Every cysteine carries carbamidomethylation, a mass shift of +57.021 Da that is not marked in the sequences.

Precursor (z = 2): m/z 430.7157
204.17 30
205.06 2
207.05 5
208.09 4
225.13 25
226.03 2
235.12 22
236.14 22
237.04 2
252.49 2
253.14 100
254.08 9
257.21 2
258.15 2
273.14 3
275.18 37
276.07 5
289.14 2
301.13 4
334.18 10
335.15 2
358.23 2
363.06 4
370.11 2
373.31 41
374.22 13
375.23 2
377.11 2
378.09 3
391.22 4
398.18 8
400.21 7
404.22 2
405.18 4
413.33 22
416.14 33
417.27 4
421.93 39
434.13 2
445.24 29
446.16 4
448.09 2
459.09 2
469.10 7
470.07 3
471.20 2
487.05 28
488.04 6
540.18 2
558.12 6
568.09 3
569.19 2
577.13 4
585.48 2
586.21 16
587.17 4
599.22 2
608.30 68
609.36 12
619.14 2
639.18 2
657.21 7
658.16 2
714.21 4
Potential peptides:
  DHYAVAGK [99%]
PTMs: none
Calculated monoisotopic mass: 859.4188 Da
Precursor error: -2.3 ppm
Matched intensity: 78%
Bond coverage: 7 of 7
Protein's organism: Bacillus subtilis
Precursor neutral mass: 859.417 Da
Order not shown by the fragments: none
Fragment matches:
y2: 204.17
y3: 275.18
y4: 374.22
y5: 445.24
y6: 608.30
y7^2: 373.31
b2: 253.14
b3: 416.14
b4: 487.05
b5: 586.21
b6: 657.21
b7: 714.21
y3-H2O: 257.21
b2-H2O: 235.12
b3-H2O: 398.18
b4-H2O: 469.10
b6-H2O: 639.18
a2: 225.13
prec-H2O^2: 421.93
y4 13C: 375.23
b3 13C: 417.27
y5 13C: 446.16
b4-H2O 13C: 470.07
b4 13C: 488.04
b5 13C: 587.17
y6 13C: 609.36
b6 13C: 658.16

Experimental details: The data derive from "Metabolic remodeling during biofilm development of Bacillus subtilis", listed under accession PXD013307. The sample derives from Bacillus subtilis subsp. subtilis NCIB 3610 = ATCC 6051 = DSM 10. Cleavage enzyme: trypsin. Precursors were fragmented using HCD. Fragment masses are of low resolution, good to about 0.5 m/z.